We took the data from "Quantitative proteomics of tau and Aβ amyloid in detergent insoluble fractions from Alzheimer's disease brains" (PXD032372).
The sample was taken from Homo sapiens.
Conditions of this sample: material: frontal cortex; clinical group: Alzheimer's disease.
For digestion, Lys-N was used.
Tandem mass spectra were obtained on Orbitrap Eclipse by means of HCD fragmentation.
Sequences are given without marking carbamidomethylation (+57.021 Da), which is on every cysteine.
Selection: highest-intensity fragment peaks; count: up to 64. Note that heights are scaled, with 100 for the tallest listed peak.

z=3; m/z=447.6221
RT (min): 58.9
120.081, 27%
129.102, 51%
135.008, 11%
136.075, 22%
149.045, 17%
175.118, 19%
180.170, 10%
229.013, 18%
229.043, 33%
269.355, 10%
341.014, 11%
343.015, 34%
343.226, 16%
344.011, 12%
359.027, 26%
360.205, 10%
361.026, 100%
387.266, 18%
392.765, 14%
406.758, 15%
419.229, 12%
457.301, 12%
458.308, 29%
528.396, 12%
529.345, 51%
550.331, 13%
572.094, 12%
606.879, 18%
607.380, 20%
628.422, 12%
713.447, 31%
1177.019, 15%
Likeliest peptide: KIRPFAVAAVLR
Match confidence: 99%
Mods: none | Error: -0.6 ppm | Share of listed intensity explained: 35% | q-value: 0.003 | Precursor neutral mass: 1339.844 Da
What each peak is: [(120.081, "immonium F"), (175.118, "y1"), (387.266, "y3"), (406.758, "b7(2+)"), (458.308, "y4"), (529.345, "y5"), (550.331, "y10(2+)"), (606.879, "y11(2+)"), (607.380, "y11(2+)+i"), (628.422, "y6"), (713.447, "b6")]